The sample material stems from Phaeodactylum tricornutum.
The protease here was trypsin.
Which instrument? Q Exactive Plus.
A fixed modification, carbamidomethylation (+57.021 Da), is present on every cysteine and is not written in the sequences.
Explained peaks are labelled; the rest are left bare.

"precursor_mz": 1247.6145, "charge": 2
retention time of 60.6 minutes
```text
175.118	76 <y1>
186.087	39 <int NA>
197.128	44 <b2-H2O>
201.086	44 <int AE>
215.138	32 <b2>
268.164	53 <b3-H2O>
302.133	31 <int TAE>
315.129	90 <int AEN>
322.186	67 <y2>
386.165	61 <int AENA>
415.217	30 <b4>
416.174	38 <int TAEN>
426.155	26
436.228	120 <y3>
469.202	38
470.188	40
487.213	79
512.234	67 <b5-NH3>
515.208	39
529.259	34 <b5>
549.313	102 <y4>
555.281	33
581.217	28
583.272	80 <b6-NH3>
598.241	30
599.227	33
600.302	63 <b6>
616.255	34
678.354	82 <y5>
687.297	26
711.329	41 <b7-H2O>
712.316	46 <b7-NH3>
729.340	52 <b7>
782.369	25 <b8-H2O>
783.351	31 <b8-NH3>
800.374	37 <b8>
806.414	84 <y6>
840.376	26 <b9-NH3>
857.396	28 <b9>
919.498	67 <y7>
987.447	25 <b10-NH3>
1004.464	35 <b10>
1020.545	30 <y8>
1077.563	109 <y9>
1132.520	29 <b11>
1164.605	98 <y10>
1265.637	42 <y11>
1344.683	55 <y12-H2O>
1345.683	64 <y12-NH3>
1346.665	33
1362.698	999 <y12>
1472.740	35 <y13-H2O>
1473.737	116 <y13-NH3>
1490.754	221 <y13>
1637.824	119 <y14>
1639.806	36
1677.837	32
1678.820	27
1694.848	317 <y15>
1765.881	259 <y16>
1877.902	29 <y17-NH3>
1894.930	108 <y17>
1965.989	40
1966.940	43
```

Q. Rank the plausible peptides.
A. ITAENAEAGFQPTSGTLQELNFR
Confidence in the match: 0.99